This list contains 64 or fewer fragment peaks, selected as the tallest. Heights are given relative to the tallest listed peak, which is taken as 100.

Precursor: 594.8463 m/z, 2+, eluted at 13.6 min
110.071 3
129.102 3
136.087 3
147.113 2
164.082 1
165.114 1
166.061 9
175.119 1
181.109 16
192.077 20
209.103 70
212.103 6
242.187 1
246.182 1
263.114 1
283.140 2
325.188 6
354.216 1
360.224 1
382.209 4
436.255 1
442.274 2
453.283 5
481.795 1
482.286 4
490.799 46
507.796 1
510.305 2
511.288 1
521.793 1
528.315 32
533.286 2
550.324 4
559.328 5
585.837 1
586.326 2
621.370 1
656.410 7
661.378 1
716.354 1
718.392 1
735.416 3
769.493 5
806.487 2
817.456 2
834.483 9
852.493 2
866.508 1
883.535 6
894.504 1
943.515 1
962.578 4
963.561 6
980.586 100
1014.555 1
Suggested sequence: AHPNLKPANVK (confidence 99%)
Mods: none
Calculated monoisotopic mass: 1187.6775 Da
Error: +0.5 ppm
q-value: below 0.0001
Residues the ladder does not order: P7-A8
Annotated peaks:
110.071 3 immonium H
129.102 3 y(1)-H2O
136.087 3 unknown
147.113 2 y(1)
164.082 1 unknown
165.114 1 unknown
166.061 9 unknown
175.119 1 unknown
181.109 16 a(2)
192.077 20 unknown
209.103 70 b(2)
212.103 6 int(PN)
242.187 1 int(LK)
246.182 1 y(2)
263.114 1 unknown
283.140 2 int(PAN)
325.188 6 int(PNL)
354.216 1 unknown
360.224 1 y(3)
382.209 4 int(PANV)
436.255 1 unknown
442.274 2 y(8)^2
453.283 5 int(PNLK)
481.795 1 unknown
482.286 4 y(9)-NH3^2
490.799 46 y(9)^2
507.796 1 unknown
510.305 2 unknown
511.288 1 y(5)-NH3
521.793 1 b(10)^2
528.315 32 y(5)
533.286 2 b(5)
550.324 4 unknown
559.328 5 y(10)^2
585.837 1 prec-H2O^2
586.326 2 unknown
621.370 1 int(PNLKPA)
656.410 7 y(6)
661.378 1 b(6)
716.354 1 unknown
718.392 1 unknown
735.416 3 unknown
769.493 5 y(7)
806.487 2 unknown
817.456 2 unknown
834.483 9 unknown
852.493 2 unknown
866.508 1 y(8)-NH3
883.535 6 y(8)
894.504 1 unknown
943.515 1 b(9)
962.578 4 unknown
963.561 6 y(9)-NH3
980.586 100 y(9)
1014.555 1 unknown

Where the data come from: Sample origin: Toxoplasma gondii ME49. Sample conditions: strain: ME49; extract: in-gel tryptic digest. The protease here was trypsin. Data acquired on Orbitrap Eclipse.